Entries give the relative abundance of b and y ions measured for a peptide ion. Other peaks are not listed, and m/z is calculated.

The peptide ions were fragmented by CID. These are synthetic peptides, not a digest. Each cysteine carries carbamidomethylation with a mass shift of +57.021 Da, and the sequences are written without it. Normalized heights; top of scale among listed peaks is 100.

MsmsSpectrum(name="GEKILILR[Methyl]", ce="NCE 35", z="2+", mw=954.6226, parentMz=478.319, mz=np.array([187.071, 189.135, 302.219, 315.166, 385.287, 415.303, 428.250, 449.808, 528.387, 541.334, 641.471, 654.419, 767.503, 769.566]), RelativeIntensity=np.array([1, 4, 9, 11, 58, 24, 51, 2, 100, 13, 82, 6, 6, 7]), ion=["b(2)", "y(1)", "y(2)", "b(3)", "y(6)²⁺", "y(3)", "b(4)", "y(7)²⁺", "y(4)", "b(5)", "y(5)", "b(6)", "b(7)", "y(6)"])

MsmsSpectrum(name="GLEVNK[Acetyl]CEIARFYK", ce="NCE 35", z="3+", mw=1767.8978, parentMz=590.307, mz=np.array([171.113, 300.155, 399.224, 543.774, 578.787, 628.826, 685.848, 735.382, 799.903]), RelativeIntensity=np.array([2, 3, 2, 2, 7, 2, 14, 20, 100]), ion=["b(2)", "b(3)", "b(4)", "y(8)²⁺", "b(10)²⁺", "y(9)²⁺", "y(10)²⁺", "y(11)²⁺", "y(12)²⁺"])

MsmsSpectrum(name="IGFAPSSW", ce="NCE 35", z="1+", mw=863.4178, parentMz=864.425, mz=np.array([292.129, 379.161, 389.218, 476.214, 486.271, 547.251, 573.303, 660.335, 694.320, 751.341]), RelativeIntensity=np.array([10, 1, 4, 100, 2, 17, 5, 15, 6, 2]), ion=["y(2)", "y(3)", "b(4)", "y(4)", "b(5)", "y(5)", "b(6)", "b(7)", "y(6)", "y(7)"])